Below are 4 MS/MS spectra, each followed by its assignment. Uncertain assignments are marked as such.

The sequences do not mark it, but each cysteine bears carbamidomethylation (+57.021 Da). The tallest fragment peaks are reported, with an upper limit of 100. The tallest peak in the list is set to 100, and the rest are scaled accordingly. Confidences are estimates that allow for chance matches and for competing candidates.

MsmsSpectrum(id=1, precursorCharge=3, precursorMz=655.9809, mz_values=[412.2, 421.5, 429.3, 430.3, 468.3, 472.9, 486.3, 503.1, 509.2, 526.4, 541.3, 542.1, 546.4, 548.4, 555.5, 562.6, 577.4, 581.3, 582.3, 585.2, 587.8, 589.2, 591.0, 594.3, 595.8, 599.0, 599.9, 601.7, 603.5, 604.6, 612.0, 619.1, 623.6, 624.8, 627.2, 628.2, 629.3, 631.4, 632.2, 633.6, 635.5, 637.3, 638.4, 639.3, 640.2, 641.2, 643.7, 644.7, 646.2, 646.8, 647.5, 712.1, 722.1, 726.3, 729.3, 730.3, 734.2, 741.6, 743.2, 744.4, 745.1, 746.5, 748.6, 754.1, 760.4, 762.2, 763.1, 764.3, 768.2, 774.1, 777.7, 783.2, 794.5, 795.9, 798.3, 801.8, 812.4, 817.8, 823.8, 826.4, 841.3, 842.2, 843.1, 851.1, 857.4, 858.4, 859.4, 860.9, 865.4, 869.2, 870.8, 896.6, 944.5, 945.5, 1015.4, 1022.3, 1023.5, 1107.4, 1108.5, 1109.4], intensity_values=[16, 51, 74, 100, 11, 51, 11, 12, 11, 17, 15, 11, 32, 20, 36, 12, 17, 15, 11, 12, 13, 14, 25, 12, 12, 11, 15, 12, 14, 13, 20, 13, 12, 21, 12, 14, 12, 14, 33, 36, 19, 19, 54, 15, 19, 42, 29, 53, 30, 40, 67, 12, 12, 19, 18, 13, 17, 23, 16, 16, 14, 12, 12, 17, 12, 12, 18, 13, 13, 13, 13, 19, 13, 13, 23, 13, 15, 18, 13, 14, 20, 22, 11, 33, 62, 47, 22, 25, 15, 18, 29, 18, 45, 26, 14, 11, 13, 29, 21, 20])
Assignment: HKPFFSN(+0.98)YSPQFYFR
Probability: 0.95
Order taken from the database: H1-K2, P3-N7, F12-F14
Fragment matches:
mz,ion
632.2,y4
760.4,y5
857.4,y6
429.3,y6(2+)
944.5,y7
472.9,y7(2+)
1107.4,y8
851.1,y13(2+)
430.3,b7(2+)
1022.3,b8
555.5,b9(2+)
896.6,b14(2+)
945.5,y7+i
1108.5,y8+i

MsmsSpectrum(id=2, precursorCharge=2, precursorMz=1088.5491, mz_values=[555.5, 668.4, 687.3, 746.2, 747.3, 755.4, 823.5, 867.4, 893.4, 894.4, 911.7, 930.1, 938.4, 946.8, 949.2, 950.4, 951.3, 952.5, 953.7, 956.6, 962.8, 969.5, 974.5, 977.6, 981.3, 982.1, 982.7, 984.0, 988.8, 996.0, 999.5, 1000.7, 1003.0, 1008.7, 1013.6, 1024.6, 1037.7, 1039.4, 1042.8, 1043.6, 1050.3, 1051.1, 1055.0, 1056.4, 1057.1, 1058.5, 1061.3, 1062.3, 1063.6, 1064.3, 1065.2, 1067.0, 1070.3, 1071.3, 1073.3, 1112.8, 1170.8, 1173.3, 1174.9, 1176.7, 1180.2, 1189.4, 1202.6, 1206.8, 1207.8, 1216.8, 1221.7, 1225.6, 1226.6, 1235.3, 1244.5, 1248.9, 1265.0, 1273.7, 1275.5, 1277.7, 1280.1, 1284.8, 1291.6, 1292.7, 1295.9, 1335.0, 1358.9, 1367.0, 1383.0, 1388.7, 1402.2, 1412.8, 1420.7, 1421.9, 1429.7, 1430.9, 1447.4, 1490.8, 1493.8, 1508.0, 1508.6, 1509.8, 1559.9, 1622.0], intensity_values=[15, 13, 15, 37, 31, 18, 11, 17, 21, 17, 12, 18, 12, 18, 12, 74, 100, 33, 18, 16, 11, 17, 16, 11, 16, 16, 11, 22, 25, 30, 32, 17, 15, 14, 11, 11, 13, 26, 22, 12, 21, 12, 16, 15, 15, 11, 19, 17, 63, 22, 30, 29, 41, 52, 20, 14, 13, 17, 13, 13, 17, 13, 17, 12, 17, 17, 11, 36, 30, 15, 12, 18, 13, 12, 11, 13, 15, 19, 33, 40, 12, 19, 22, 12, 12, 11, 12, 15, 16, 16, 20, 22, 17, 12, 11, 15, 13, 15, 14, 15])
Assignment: NVLDIISEDILGFEANEQR via the M+1 peak
Probability: 0.99
Order taken from the database: N1-I5, E14-R19
Fragment matches:
mz,ion
746.2,y6
893.4,y7
950.4,y8
1063.6,y9
1176.7,y10
1291.6,y11
1420.7,y12
555.5,b5
668.4,b6
755.4,b7
999.5,b9
1112.8,b10
1225.6,b11
1429.7,b13
1412.8,b13-17
867.4,b8-17 or y15(2+)
1000.7,b9+i
1226.6,b11+i
1421.9,y12+i
1430.9,b13+i

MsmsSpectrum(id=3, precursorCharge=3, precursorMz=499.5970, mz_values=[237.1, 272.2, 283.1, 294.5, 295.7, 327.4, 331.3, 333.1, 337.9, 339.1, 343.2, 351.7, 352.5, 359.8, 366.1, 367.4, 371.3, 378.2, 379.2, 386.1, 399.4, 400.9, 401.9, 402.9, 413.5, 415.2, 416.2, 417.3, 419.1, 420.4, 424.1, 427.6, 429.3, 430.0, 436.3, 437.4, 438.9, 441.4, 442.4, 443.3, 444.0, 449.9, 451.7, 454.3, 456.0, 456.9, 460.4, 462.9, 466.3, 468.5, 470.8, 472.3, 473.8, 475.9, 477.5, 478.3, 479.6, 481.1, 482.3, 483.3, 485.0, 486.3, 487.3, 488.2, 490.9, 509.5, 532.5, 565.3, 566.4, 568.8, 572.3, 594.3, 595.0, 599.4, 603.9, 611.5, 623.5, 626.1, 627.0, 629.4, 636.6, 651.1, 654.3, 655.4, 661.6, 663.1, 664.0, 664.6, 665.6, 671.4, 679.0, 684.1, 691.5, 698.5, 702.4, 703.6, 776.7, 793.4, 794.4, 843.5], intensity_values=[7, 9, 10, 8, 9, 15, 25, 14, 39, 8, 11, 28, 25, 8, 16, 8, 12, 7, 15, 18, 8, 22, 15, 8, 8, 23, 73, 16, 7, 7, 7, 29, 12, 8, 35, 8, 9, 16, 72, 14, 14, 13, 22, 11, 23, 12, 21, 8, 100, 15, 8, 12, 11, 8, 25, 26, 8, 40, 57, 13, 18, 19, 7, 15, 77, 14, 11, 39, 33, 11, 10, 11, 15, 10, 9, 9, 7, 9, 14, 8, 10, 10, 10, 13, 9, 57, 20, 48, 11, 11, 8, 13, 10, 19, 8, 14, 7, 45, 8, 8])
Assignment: VAHSHGIEVSFSPK via the M+2 peak
Probability: 0.99
Order taken from the database: H3-H5, G6-I7, S12-K14
Fragment matches:
mz,ion
331.3,y3
478.3,y4
565.3,y5
664.6,y6
793.4,y7
482.3,y9(2+)
663.1,y12(2+)
442.4,y12(3+)
698.5,y13(2+)
702.4,b7
351.7,b7(2+)
416.2,b8(2+)
509.5,b10(2+)
665.6,y6+i
794.4,y7+i

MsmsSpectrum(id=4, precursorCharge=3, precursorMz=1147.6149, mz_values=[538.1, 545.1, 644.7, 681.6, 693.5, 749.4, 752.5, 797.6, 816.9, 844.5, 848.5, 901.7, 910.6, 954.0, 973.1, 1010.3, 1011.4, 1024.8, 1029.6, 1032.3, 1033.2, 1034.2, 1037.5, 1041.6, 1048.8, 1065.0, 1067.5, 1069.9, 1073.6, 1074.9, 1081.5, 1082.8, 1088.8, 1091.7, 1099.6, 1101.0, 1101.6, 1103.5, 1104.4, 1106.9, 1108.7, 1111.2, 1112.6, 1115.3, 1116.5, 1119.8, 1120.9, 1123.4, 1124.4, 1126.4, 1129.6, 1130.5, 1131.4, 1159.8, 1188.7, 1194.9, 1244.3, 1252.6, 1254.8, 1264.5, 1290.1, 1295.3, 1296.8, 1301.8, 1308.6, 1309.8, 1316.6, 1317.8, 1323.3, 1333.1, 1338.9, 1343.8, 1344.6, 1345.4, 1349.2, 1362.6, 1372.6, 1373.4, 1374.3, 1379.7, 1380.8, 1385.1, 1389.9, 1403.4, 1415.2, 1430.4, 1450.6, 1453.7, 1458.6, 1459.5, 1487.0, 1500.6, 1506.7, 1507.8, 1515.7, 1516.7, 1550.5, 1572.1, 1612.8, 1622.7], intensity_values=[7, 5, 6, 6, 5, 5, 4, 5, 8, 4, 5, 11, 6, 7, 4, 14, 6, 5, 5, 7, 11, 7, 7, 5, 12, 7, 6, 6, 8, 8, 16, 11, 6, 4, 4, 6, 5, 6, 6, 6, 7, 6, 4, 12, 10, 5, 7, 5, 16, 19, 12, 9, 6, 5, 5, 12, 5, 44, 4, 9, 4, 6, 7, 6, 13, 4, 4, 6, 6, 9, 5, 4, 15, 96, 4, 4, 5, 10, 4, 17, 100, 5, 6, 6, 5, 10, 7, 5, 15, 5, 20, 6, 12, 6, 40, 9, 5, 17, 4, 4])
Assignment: VVVLGGGVAGQNAAN(+0.98)IAM(+15.99)GLGADVTVLDTDLDKLR via the M+1 peak
Probability: 0.45
Other contenders: VVVLGGGVAGQNAANIAM(+15.99)GLGADVTVLDTDLDKLR via the M+2 peak, 0.05; anything else, 0.50
The extra dalton could be deamidation or an isotope peak.
Fragment matches under the best match:
mz,ion
1010.3,y19(2+)
1124.4,y21(2+)
1159.8,y22(2+)
1194.9,y23(2+)
1252.6,y24(2+)
1344.6,y26(2+)
1458.6,y29(2+)
1487.0,y30(2+)
1515.7,y31(2+)
1572.1,y32(2+)
1081.5,y33(3+)
752.5,b9
1308.6,b15
1115.3,y21-18(2+)
1506.7,y31-17(2+) or y31-18(2+)
1309.8,b15+i

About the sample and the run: Recorded for this sample: organism: Homo sapiens; material: ancient dental calculus. Proteins were digested with trypsin. The fragment scans are low resolution (about ±0.5 m/z).